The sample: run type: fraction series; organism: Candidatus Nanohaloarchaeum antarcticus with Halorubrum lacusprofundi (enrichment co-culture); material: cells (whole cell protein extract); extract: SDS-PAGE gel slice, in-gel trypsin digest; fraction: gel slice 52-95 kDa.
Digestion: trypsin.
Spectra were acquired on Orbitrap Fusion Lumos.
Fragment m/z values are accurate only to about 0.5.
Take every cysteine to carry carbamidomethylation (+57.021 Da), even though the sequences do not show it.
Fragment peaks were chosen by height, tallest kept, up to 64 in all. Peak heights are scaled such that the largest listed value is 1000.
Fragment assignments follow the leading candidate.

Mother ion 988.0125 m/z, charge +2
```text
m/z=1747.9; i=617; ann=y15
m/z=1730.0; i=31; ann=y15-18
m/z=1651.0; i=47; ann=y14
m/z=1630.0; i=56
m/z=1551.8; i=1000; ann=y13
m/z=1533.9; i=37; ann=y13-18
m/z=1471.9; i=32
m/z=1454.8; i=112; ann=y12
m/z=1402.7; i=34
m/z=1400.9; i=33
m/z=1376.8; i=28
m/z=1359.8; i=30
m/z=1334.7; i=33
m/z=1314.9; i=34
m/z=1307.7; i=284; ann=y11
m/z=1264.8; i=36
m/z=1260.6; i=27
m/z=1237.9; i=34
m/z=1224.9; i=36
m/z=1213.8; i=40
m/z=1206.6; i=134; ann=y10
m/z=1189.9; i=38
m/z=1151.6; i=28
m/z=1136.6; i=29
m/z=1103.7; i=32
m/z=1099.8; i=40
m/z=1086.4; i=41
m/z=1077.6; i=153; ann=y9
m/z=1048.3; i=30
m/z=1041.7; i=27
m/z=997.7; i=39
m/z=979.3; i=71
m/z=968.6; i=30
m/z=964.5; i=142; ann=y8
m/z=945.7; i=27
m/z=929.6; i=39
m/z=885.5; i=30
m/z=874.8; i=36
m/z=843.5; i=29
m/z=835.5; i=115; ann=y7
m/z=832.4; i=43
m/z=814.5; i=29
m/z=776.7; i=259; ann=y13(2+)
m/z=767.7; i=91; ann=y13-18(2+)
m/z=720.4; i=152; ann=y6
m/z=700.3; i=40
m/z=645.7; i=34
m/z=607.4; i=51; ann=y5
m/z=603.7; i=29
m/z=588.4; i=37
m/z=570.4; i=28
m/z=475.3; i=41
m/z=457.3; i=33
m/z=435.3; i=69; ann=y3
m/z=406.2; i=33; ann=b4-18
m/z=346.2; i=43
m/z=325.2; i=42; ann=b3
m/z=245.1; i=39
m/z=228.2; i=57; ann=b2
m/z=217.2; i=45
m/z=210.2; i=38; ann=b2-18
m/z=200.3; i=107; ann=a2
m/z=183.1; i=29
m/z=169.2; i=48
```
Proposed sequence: QVPVPFTELEDLGDFIR
ID confidence: 98%
Chemical formula: C91H139N21O28 | Mass error: +0.3 ppm | Backbone bonds with an ion: 12 of 16 | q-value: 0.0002 | Order not fixed by the main ion series: Q1-V2, G13-D14, F15-R17